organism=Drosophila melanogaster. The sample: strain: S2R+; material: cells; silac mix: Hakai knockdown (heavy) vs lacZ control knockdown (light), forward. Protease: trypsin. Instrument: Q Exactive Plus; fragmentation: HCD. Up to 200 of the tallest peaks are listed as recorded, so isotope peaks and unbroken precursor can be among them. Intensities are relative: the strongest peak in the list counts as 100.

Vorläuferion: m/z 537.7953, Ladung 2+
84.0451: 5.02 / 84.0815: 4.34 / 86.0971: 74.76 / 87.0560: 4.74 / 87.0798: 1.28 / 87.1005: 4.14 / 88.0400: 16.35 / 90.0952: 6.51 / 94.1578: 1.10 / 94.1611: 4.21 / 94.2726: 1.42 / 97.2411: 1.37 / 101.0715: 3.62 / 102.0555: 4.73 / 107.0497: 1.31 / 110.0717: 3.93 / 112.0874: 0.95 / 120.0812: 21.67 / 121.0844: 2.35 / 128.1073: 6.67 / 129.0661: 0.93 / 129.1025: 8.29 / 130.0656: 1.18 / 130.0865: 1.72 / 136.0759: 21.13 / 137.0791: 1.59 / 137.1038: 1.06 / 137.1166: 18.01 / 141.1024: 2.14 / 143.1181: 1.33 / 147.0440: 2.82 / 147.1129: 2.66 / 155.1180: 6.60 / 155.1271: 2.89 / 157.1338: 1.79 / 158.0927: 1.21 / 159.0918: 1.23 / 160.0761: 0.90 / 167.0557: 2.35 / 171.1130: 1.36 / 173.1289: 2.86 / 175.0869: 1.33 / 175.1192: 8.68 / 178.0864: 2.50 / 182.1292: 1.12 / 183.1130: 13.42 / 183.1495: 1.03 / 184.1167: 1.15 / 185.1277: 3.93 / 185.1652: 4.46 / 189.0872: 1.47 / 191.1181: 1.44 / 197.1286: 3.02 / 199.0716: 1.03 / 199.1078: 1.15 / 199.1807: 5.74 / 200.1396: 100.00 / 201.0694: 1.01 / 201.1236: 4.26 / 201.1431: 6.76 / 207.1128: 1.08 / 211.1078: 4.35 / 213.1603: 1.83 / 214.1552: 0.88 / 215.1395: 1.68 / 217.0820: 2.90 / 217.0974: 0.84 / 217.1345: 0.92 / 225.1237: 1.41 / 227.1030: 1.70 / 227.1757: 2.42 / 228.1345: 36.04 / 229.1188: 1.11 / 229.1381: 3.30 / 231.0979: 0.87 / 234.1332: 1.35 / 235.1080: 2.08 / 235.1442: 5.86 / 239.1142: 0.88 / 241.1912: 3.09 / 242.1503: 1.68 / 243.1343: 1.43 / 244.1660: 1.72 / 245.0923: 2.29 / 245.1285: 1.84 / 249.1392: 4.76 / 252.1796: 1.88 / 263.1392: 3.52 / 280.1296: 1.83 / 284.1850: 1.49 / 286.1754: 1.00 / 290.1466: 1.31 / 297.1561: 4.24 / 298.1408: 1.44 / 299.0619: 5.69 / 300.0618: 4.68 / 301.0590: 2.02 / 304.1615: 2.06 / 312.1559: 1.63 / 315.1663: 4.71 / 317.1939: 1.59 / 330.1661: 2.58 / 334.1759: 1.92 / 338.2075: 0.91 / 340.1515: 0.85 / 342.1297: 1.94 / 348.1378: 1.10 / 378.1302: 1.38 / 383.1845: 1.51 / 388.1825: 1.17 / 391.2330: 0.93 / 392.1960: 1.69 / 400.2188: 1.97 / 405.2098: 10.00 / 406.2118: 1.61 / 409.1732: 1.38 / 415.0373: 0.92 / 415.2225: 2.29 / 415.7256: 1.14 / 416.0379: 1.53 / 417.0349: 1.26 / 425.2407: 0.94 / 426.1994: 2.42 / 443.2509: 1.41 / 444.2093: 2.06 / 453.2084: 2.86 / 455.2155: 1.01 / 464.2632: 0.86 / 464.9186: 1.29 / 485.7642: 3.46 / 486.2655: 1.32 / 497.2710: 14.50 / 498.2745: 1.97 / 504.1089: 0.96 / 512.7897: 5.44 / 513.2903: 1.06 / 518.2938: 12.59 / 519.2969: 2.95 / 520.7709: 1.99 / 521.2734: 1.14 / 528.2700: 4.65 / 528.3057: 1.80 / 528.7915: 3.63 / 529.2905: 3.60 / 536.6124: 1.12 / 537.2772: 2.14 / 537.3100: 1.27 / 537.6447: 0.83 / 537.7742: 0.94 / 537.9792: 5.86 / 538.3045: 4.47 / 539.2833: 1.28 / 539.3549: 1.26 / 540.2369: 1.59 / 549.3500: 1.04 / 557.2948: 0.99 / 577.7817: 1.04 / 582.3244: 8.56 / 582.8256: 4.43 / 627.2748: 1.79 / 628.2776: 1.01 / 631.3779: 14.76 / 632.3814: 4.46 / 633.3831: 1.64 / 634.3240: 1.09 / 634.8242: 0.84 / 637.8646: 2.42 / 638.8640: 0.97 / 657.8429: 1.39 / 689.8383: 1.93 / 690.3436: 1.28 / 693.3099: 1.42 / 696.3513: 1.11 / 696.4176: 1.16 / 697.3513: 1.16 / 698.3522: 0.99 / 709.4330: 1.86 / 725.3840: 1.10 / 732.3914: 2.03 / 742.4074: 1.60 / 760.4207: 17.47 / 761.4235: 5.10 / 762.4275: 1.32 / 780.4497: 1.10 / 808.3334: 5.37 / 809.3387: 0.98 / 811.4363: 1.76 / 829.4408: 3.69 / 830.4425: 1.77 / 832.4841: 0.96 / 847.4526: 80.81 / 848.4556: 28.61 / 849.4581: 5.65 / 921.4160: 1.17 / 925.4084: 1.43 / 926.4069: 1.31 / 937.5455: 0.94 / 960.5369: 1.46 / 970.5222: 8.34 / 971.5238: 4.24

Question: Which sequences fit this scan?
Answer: NLSELLTER
P(correct): 99%

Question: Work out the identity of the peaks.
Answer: 200.1396 [a2] | 847.4526 [y7] | 86.0971 [L/I immonium] | 228.1345 [b2] | 848.4556 [y7 isotope] | 760.4207 [y6] | 631.3779 [y5] | 183.1130 [int LS-H2O] | 518.2938 [y4] | 405.2098 [y3] | 175.1192 [y1] | 201.1431 [a2 isotope] | 199.1807 [int LL-CO] | 849.4581 [y7 2nd isotope] | 761.4235 [y6 isotope] | 84.0451 [E-H2O immonium] | 87.0560 [a1] | 102.0555 [E immonium] | 315.1663 [b3] | 632.3814 [y5 isotope] | 211.1078 [b2-NH3] | 201.1236 [int LS] | 297.1561 [b3-H2O] | 87.1005 [L/I immonium isotope] | 829.4408 [y7-H2O] | 528.7915 [precursor-H2O++] | 529.2905 [precursor-H2O++ isotope] | 229.1381 [b2 isotope] | 197.1286 [int LT-H2O] | 519.2969 [y4 isotope] | 217.0820 [int SE] | 173.1289 [int LS-CO] | 330.1661 [int LSE] | 426.1994 [b4-H2O] | 227.1757 [int LL] | 415.2225 [y7-H2O++] | 304.1615 [y2] | 444.2093 [b4] | 830.4425 [y7-H2O isotope] | 215.1395 [int LT] | 633.3831 [y5 2nd isotope] | 312.1559 [int LSE-H2O] | 406.2118 [y3 isotope] | 742.4074 [y6-H2O] | 189.0872 [int SE-CO] | 960.5369 [y8] | 298.1408 [b3-NH3] | 243.1343 [int EL] | 443.2509 [int LSEL] | 225.1237 [int EL-H2O] | 762.4275 [y6 2nd isotope] | 158.0927 [y1-NH3] | 388.1825 [y3-NH3] | 184.1167 [int LS-H2O isotope] | 415.7256 [y7-H2O++ isotope] | 199.0716 [int SE-H2O] | 557.2948 [b5] | 112.0874 [R-NH3 immonium] | 231.0979 [int TE]